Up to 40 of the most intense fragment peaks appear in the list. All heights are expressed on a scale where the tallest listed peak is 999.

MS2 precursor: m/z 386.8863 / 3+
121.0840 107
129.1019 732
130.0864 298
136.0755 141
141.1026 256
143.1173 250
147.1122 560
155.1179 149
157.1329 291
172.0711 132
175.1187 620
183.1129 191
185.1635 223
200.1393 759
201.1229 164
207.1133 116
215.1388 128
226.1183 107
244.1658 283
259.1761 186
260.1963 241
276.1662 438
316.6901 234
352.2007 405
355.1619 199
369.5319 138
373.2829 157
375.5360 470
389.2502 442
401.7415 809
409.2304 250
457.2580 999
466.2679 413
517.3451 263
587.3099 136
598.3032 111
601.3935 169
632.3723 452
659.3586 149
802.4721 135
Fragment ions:
y8-H2O++	457.2580
y7++	401.7415
a2	200.1393
y1	175.1187
y5	632.3723
y3	389.2502
y2	276.1662
y8++	466.2679
y4	517.3451
y5++	316.6901
y4++	259.1761
y7	802.4721
internal-LT	215.1388
Possible sequences:
1. NIEGIDKLTR: 99%
Modified residues: none
Elemental formula: C49H87N15O17
Error: -2.9 ppm
Intensity explained: 48%
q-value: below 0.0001
Neutral mass: 1157.637 Da

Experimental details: Derived from Cricetulus griseus. Digestion was done with trypsin. Precursors were fragmented using HCD; instrument: Orbitrap Eclipse.